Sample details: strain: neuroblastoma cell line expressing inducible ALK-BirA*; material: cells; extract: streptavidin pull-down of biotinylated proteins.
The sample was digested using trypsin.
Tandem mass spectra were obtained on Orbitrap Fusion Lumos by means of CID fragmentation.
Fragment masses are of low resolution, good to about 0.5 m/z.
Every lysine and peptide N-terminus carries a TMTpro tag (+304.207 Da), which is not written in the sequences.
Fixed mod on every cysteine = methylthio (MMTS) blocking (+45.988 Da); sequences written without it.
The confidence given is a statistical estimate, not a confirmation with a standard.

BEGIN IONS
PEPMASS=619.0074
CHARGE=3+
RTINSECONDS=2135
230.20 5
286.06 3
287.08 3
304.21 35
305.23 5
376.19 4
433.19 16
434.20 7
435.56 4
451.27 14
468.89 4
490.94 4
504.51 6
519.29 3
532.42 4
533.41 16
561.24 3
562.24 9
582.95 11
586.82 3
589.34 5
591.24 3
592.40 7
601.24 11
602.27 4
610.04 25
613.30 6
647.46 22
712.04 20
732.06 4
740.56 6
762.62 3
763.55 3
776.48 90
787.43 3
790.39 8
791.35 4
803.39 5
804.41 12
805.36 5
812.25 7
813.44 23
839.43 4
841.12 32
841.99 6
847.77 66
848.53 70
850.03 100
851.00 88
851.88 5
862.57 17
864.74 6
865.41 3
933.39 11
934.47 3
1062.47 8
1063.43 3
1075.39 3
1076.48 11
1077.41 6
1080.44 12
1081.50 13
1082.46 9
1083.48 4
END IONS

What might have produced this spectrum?
AQKEVEEEER (confident)

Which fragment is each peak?
304.21	y2 +ER
433.19	y3 +E
562.24	y4 +E
790.39	y6 +VE
740.56	y9++ +QKE
376.19	b1 +A
504.51	b2 +Q
533.41	b4++ +KE
582.95	b5++ +V
647.46	b6++ +E
712.04	b7++ +E
776.48	b8++ +E
841.12	b9++ +E
286.06	y2-H2O
451.27	y7-H2O++ or y8+++
791.35	y6 iso1

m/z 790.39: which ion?
The peak at m/z 790.39 is the ion y6, which here means the last 6 residues (VEEEER), charge 1+.

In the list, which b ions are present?
b1, b2, b4, b5, b6, b7, b8 and b9.

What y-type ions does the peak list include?
y2, y3, y4, y6 and y9.